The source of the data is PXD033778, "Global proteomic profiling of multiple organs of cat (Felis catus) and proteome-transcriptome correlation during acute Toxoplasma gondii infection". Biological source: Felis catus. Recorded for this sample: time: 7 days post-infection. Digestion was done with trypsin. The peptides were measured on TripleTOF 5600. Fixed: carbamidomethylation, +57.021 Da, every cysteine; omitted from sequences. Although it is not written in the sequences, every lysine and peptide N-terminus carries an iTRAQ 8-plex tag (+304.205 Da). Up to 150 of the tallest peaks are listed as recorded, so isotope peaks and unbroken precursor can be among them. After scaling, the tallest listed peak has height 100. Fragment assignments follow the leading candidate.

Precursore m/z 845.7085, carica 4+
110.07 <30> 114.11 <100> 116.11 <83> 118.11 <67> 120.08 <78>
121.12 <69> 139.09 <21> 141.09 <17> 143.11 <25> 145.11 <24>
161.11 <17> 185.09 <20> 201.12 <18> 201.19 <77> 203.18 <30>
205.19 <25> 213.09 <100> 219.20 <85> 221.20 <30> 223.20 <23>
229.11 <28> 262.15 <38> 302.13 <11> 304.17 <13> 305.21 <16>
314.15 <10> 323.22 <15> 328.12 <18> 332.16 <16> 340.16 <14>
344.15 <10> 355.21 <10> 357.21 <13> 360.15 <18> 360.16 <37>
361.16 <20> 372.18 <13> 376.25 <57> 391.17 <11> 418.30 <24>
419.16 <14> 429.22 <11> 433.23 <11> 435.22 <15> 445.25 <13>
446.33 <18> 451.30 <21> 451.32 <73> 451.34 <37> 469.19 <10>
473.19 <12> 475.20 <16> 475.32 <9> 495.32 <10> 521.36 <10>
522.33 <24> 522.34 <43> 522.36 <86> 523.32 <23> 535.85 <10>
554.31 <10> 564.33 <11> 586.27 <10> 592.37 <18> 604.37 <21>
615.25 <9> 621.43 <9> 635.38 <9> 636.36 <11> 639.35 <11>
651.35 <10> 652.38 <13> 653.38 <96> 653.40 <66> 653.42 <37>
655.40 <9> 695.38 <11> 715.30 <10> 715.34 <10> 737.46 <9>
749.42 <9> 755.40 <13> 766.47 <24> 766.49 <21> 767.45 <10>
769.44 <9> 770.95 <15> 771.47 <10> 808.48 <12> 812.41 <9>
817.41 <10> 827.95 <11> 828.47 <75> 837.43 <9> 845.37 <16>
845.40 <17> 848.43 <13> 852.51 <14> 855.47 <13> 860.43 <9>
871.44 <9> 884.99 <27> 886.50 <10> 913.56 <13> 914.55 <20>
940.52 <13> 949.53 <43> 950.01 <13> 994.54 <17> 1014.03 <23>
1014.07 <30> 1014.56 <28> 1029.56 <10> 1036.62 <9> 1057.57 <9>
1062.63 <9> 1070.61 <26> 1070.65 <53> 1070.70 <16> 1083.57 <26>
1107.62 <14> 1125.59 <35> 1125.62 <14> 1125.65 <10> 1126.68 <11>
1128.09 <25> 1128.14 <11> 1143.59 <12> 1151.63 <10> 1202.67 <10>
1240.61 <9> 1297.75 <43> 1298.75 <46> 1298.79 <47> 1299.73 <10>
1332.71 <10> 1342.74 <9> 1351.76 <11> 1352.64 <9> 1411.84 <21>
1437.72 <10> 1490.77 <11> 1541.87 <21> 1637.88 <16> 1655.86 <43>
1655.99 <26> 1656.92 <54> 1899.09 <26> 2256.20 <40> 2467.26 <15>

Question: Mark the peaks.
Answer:
m/z 451.32: y1
m/z 522.36: y2
m/z 653.40: y3
m/z 766.47: y4
m/z 913.56: y5
m/z 1125.62: y7
m/z 376.25: b1
m/z 523.32: b2
m/z 1070.65: b4
m/z 592.37: b5++
m/z 1298.75: b6
m/z 1411.84: b7
m/z 770.95: b8++
m/z 828.47: b9++
m/z 884.99: b10++
m/z 949.53: b11++
m/z 1014.03: b12++
m/z 1128.09: b14++
m/z 2467.26: b16
m/z 636.36: y3-NH3
m/z 1107.62: y7-H2O
m/z 554.31: y7-H2O++
m/z 1637.88: b9-H2O
m/z 940.52: b11-H2O++
m/z 495.32: a2
m/z 114.11: reporter
m/z 116.11: reporter
m/z 118.11: reporter
m/z 121.12: reporter

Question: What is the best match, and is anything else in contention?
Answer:
1) AFKDIDIEDLEELDPDFIMAK, 0.99

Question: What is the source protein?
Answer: Eukaryotic translation initiation factor 3 subunit A (EIF3A, A0ABI7WQT7), residues 652 to 672.